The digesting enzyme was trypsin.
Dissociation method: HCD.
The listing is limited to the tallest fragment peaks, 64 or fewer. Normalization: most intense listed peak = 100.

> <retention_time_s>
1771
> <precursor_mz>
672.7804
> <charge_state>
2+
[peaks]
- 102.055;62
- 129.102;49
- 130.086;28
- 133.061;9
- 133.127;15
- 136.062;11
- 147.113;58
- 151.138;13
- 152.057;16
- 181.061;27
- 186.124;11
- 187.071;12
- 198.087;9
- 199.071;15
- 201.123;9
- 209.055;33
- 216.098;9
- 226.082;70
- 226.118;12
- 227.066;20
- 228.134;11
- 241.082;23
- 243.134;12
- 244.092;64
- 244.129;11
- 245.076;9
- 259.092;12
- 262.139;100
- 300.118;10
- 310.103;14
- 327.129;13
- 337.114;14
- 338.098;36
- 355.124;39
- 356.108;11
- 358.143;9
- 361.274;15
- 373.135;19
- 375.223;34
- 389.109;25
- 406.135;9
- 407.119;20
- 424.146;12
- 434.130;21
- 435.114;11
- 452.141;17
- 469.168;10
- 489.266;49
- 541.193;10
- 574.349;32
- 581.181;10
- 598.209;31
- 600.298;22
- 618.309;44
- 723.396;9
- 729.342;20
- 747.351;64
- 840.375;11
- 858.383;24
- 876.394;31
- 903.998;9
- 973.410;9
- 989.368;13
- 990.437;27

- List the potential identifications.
  [Gln->pyro-Glu]-QNENEEENLDK - 99%

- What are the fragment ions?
  102.055 -> Imm-E, 129.102 -> y1-H2O, 130.086 -> y1-NH3, 147.113 -> y1, 198.087 -> a2, 209.055 -> b2-NH3, 216.098 -> internal-NE-CO, 226.082 -> b2, 228.134 -> internal-NL, 241.082 -> internal-EE-H2O, 244.092 -> internal-NE, 244.129 -> y2-H2O, 259.092 -> internal-EE, 262.139 -> y2, 327.129 -> a3, 337.114 -> b3-H2O, 338.098 -> b3-NH3, 355.124 -> b3, 373.135 -> internal-ENE, 375.223 -> y3, 452.141 -> b4-NH3, 469.168 -> b4, 489.266 -> y4, 581.181 -> b5-NH3, 598.209 -> b5, 600.298 -> y5-H2O, 618.309 -> y5, 729.342 -> y6-H2O, 747.351 -> y6, 858.383 -> y7-H2O, 876.394 -> y7, 973.410 -> y8-NH3, 990.437 -> y8

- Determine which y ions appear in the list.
  y1, y2, y3, y4, y5, y6, y7 and y8.

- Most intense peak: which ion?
  Peak at m/z 262.139, assigned y2: the last 2 residues (DK), charge 1+.

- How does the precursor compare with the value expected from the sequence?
  By calculation the m/z is 672.7811, which means an error of -1.1 ppm.

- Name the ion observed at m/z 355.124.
  What appears at m/z 355.124 is b3, namely the first 3 residues (QNE), charge 1+.